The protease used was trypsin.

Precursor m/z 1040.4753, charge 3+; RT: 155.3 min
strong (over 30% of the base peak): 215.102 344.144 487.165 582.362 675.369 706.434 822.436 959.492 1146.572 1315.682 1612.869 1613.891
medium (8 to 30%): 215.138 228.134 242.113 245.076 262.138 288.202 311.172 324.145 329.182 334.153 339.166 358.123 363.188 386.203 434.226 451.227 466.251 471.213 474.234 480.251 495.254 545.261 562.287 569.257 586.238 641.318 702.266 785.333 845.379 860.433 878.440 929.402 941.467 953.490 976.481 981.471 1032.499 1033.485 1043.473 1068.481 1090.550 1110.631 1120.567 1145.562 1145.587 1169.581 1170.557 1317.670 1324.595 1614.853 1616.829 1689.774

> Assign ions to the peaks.
262.138	y2 +DK
363.188	y3 +T
434.226	y4 +A
562.287	y5 +Q
675.369	y6 +I
822.436	y7 +F
959.492	y8 +H
480.251	y8++
1145.562	y9 +W
1315.682	y11 +GL
1616.829	y14 +DSV
981.471	y17++ +DET
215.102	b2 +DV
344.144	b3 +E
1043.473	b9
545.261	y5-NH3
329.182	y6-H2O++
941.467	y8-H2O
471.213	WHF internal

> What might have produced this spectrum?
DVELDNKDNDDETDSVGLWHFIQATDK (99%)

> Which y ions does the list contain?
y2, y3, y4, y5, y6, y7, y8, y9, y11, y14 and y17.

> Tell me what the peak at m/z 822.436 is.
The peak at m/z 822.436 is the ion y7, which here means the last 7 residues (FIQATDK), charge 1+.